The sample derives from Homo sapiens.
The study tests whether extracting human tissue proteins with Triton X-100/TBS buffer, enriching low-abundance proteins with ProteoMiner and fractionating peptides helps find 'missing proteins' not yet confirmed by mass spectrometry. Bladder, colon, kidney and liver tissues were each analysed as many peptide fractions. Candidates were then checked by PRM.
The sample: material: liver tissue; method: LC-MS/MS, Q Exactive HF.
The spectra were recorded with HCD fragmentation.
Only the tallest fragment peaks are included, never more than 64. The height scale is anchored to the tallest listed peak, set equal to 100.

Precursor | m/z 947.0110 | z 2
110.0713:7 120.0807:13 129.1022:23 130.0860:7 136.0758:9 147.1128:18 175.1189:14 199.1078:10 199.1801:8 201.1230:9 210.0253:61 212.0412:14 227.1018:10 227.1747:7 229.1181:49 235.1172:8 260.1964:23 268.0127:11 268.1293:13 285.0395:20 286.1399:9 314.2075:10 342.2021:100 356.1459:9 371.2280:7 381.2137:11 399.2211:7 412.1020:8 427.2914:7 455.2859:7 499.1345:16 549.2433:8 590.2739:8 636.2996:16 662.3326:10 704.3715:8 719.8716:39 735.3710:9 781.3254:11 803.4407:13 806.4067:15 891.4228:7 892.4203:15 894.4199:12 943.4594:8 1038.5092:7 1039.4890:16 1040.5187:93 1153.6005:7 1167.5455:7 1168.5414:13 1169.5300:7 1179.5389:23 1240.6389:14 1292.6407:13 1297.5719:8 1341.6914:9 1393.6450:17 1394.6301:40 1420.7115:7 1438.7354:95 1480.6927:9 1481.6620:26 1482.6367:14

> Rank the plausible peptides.
IDLLPTSLPHAVTC(cam)DIK, probability 99%

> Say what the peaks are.
110.0713: imm(H); 129.1022: y1-18; 130.0860: y1-17; 147.1128: y1; 199.1078: int. PT; 199.1801: int. LL-28; 201.1230: a2; 227.1747: int. LL; 229.1181: b2; 235.1172: int. PH; 260.1964: y2; 268.1293: int. PTS-18; 286.1399: int. PTS; 314.2075: a3; 342.2021: b3; 399.2211: int. LPTS; 427.2914: a4; 455.2859: b4; 636.2996: y5; 719.8716: y13^2; 735.3710: y6; 806.4067: y7; 943.4594: y8; 1040.5187: y9; 1153.6005: y10; 1240.6389: y11; 1341.6914: y12; 1420.7115: y13-18; 1438.7354: y13